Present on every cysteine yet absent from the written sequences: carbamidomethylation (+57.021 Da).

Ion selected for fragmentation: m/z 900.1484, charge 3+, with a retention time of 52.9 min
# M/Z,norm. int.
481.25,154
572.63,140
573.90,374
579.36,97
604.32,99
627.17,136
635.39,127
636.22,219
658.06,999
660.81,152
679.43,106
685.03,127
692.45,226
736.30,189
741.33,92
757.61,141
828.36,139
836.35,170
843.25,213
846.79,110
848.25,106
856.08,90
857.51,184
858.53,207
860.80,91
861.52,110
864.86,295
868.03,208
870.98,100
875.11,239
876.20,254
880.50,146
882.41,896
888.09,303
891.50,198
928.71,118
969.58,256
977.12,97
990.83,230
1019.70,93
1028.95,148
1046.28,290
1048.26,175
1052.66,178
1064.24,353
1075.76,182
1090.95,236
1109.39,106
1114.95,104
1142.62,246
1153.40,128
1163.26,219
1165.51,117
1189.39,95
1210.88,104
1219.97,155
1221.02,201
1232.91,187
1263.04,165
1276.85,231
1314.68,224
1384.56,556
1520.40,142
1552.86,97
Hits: {"LTAQPDIISFAGGLPAPELFPVEGMK": "60%"}
Observed mass: 2697.423 Da
Peak identities: 573.90 -> y10++, 636.22 -> b13++, 658.06 -> y12++, 741.33 -> b15++, 880.50 -> y17++, 1276.85 -> b25++, 1314.68 -> y12+, 1384.56 -> b14+, 1552.86 -> b16+

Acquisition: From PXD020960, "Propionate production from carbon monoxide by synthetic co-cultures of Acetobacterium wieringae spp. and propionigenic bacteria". The study covers Acetobacterium wieringae and Anaerotignum neopropionicum DSM 3847. Experimental condition: strain: Acetobacterium wieringae strain JM + Anaerotignum neopropionicum DSM 3847; material: cell pellet; treatment: carbon monoxide with 20 mM acetate; medium: basal medium with 1 mM formate, 0.1 g/L yeast extract, 20 mM acetate, CO/N2/CO2 (50:30:20) headspace; time: day 4; extract: SDS lysate, in-gel trypsin digest; fraction: gel slice 2. Digestion of the proteins employed trypsin. Spectra were recorded on LTQ Orbitrap using CID fragmentation. MS2 resolution: low (0.5 m/z tolerance).